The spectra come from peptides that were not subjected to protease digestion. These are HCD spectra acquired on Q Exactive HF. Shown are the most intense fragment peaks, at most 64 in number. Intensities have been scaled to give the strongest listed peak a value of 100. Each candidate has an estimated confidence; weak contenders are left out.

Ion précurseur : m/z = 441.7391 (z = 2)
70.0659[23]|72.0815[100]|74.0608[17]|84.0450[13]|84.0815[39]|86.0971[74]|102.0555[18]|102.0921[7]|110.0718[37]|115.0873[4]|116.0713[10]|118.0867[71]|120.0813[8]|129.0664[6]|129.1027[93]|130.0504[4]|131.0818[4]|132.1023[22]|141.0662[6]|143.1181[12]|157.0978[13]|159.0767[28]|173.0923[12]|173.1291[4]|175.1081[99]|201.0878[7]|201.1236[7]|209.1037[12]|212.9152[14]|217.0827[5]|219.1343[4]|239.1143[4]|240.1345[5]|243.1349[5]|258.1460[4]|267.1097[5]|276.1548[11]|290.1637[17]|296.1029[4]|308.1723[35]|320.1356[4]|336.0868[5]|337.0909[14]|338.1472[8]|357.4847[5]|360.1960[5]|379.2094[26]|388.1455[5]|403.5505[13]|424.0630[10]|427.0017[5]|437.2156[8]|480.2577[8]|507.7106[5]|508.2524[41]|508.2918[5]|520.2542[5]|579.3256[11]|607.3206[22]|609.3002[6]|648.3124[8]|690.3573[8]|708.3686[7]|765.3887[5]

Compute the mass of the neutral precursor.
Computed: 881.464 Da. Method: (m/z − 1.00728) × 2.

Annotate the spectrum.
ion	m/z
imm. V	72.0815
imm. T	74.0608
imm. E-H2O	84.0450
imm. L/I	86.0971
imm. E	102.0555
imm. H	110.0718
y1	118.0867
int TG-CO	131.0818
int TG-H2O	141.0662
a2	143.1181
y2-H2O	157.0978
int TG	159.0767
int AE-CO	173.0923
int VT-CO	173.1291
y2	175.1081
int AE	201.0878
int VT	201.1236
int HA	209.1037
y3-H2O	258.1460
y3	276.1548
b3-H2O	290.1637
b3	308.1723
int HAE-H2O	320.1356
int HAE	338.1472
b4	379.2094
int HAEV	437.2156
a5	480.2577
b5	508.2524
a6	579.3256
b6	607.3206
b7-H2O	690.3573
b7	708.3686
b8	765.3887

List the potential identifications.
GLHAEVTGV
Reliability: 0.99

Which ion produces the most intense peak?
m/z 72.0815 = imm. V; the immonium ion of valine.

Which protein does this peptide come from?
Calcium-transporting ATPase type 2C member 1 (ATP2C1, P98194), residues 370 to 378.

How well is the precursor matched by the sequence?
Computed m/z 441.7376, giving +3.4 ppm error.

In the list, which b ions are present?
b3, b4, b5, b6, b7 and b8.